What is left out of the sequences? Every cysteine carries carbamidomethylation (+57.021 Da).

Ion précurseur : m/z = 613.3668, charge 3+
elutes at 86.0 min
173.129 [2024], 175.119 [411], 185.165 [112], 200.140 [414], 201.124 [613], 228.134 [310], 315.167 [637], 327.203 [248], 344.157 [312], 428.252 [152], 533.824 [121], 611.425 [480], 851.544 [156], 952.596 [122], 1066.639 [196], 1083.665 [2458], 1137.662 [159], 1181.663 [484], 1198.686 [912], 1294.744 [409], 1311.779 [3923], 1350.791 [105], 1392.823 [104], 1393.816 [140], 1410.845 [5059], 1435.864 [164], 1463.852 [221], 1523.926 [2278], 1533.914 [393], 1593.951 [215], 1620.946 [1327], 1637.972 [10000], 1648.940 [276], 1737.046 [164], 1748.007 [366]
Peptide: TVNLVLDNTTRPLILR
Assignment confidence: secure, 99%
Chemical formula: C81H144N24O24; Calculated monoisotopic mass: 1837.0785 Da; Intensity explained: 93%; Bonds covered: 9 of 15; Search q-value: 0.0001; Protein: Mitochondrial fission process protein 1 (g.19534, A0A1B6EPE1); Position in protein: 127-142; Residues whose order the peaks leave open: N8-R11, P12-L15
Fragment annotation:
173.129 [2024] "a2", 175.119 [411] "y1", 185.165 [112] "unassigned", 200.140 [414] "internal NL-CO", 201.124 [613] "b2", 228.134 [310] "internal NL", 315.167 [637] "b3", 327.203 [248] "internal VNL", 344.157 [312] "unassigned", 428.252 [152] "b4", 533.824 [121] "y9-NH3²⁺", 611.425 [480] "y5", 851.544 [156] "y7-NH3", 952.596 [122] "y8-NH3", 1066.639 [196] "y9-NH3", 1083.665 [2458] "y9", 1137.662 [159] "unassigned", 1181.663 [484] "y10-NH3", 1198.686 [912] "y10", 1294.744 [409] "y11-NH3", 1311.779 [3923] "y11", 1350.791 [105] "unassigned", 1392.823 [104] "y12-H2O", 1393.816 [140] "y12-NH3", 1410.845 [5059] "y12", 1435.864 [164] "unassigned", 1463.852 [221] "unassigned", 1523.926 [2278] "y13", 1533.914 [393] "unassigned", 1593.951 [215] "unassigned", 1620.946 [1327] "y14-NH3", 1637.972 [10000] "y14", 1648.940 [276] "unassigned", 1737.046 [164] "y15", 1748.007 [366] "unassigned"

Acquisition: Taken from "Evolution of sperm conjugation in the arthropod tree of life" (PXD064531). Sample details: organism: Cuerna striata; material: spermatostyles (pooled from several males); extract: SDS-PAGE gel slice, in-gel tryptic digest; fraction: gel slice 3. The protein sample was treated with trypsin for digestion. Recorded on Orbitrap Fusion Lumos.